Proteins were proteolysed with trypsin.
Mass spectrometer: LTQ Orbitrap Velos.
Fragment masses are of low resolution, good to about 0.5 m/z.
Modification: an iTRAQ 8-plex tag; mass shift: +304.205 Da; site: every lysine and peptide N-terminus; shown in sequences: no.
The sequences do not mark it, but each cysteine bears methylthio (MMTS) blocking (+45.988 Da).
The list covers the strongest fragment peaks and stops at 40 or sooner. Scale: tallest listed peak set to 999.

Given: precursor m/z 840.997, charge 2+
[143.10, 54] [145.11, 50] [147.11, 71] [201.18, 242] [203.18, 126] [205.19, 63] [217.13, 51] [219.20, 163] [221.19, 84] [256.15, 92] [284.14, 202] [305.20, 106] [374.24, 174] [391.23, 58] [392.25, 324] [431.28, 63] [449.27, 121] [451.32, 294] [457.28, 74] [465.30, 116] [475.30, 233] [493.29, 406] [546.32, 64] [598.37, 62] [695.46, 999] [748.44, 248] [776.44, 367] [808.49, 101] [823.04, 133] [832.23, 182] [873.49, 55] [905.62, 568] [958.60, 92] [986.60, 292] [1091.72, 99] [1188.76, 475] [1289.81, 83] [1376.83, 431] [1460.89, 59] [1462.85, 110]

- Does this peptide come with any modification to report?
  Nope.

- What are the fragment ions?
  451.32 (y1); 598.37 (y2); 695.46 (y3); 808.49 (y4); 905.62 (y5); 1091.72 (y6); 546.32 (y6++); 1188.76 (y7); 1289.81 (y8); 392.25 (b1); 493.29 (b2); 776.44 (b4); 873.49 (b5); 986.60 (b6); 475.30 (b2-H2O); 465.30 (a2); 748.44 (a4); 958.60 (a6); 832.23 (precursor-H2O++)

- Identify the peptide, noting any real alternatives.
  STPWPLPFK
Chance of being right: 0.99

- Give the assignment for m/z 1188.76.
  The ion observed at m/z 1188.76 is y7. It represents the last 7 residues (PWPLPFK), charge 1+.

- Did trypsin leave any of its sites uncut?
  Missed cleavages: none.